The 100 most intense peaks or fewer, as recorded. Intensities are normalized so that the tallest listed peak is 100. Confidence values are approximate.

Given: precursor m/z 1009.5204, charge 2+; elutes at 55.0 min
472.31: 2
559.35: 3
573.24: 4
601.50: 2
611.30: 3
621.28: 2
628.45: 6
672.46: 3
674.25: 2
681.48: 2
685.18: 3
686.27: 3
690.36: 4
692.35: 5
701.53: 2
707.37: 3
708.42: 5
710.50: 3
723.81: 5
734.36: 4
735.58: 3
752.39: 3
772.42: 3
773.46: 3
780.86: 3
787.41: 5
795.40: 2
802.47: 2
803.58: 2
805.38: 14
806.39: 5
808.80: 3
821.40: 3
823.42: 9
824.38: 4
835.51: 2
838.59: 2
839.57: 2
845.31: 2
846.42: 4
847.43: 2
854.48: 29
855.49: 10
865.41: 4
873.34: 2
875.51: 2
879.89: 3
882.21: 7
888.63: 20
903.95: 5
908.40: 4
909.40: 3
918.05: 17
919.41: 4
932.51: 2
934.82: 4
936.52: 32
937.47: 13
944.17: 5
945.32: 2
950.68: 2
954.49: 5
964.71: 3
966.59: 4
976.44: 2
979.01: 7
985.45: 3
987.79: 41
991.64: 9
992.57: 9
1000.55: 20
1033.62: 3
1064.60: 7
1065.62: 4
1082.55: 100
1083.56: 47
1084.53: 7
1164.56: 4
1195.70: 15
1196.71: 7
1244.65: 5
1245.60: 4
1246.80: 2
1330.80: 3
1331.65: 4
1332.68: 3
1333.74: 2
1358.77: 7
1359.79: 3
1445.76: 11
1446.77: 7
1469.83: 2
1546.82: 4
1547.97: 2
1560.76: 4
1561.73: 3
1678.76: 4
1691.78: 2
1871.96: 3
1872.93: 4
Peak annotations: 1082.55 -> y_9 | 1083.56 -> y_9+i | 936.52 -> b_9 | 854.48 -> y_7 | 1000.55 -> precursor-18^2 | 1195.70 -> y_10 | 805.38 -> b_8-18 | 937.47 -> b_9+i | 1445.76 -> y_12 | 855.49 -> y_7+i | 823.42 -> b_8 | 1446.77 -> y_12+i | 1196.71 -> y_10+i | 1358.77 -> y_11 | 1064.60 -> y_9-18 | 628.45 -> y_5 | 1560.76 -> y_13 | 824.38 -> b_8+i | 573.24 -> b_6 | 1164.56 -> b_11 | 846.42 -> y_14^2 | 1546.82 -> b_14 | 1561.73 -> y_13+i | 1359.79 -> y_11+i | 1871.96 -> b_17 | 1033.62 -> b_10 | 1547.97 -> b_14+i | 795.40 -> a_8 | 1691.78 -> y_14 | 472.31 -> y_4
Interpretation: LAAAMDSYIPMPERPIDK
Estimated probability: 0.90
Other possibilities: none in contention
Chemical formula: C89H144N22O27S2
Theoretical neutral mass: 2017.0013 Da
Intensity explained: 55%
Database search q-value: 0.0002
Protein: Elongation factor Tu (tuf, A0A1E7YQP0)
Residues: 194-211

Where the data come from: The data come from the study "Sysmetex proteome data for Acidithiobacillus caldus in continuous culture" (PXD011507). Taxonomy: Acidithiobacillus caldus. Experimental condition: strain: DSM 8584; genome: GCF_000175575.2; setting: axenic continuous culture, 38 °C; medium: Mackintosh basal salt medium with 5 mM potassium tetrathionate, pH 2.0. Protein cleavage by trypsin. Note that the data were acquired on LTQ Orbitrap Elite with CID fragmentation. MS2 resolution: low (0.5 m/z tolerance).